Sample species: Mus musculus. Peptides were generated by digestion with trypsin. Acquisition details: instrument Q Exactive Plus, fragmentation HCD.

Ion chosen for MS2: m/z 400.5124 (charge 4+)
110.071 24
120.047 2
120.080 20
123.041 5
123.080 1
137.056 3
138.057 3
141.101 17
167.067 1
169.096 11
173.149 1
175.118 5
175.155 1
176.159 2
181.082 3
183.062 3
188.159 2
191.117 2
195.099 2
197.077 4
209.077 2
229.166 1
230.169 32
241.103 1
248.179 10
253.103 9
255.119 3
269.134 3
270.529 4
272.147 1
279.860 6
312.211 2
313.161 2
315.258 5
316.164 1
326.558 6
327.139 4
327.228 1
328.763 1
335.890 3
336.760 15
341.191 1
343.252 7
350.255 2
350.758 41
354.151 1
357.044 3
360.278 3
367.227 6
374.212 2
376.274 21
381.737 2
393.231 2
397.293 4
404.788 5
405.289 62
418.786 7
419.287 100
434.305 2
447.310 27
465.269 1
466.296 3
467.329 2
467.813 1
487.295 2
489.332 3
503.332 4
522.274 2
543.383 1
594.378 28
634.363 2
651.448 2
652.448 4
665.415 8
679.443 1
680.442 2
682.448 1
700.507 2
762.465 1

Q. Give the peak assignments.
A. 110.071 immonium H | 120.080 immonium F | 141.101 PA-CO internal | 169.096 PA internal | 230.169 intact tag | 279.860 b3^3+ | 312.211 b4^3+ | 315.258 a1 | 316.164 PAF internal | 335.890 b5^3+ | 343.252 b1 | 350.758 b2^2+ | 376.274 y1 | 381.737 y5^2+ | 419.287 b3^2+ | 447.310 y2 | 467.813 b4^2+ | 503.332 b5^2+ | 594.378 y3 | 665.415 y4 | 700.507 b2 | 762.465 y5

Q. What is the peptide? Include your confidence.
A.
- (tmt)-LK(tmt)HPAFAK(tmt) | very strong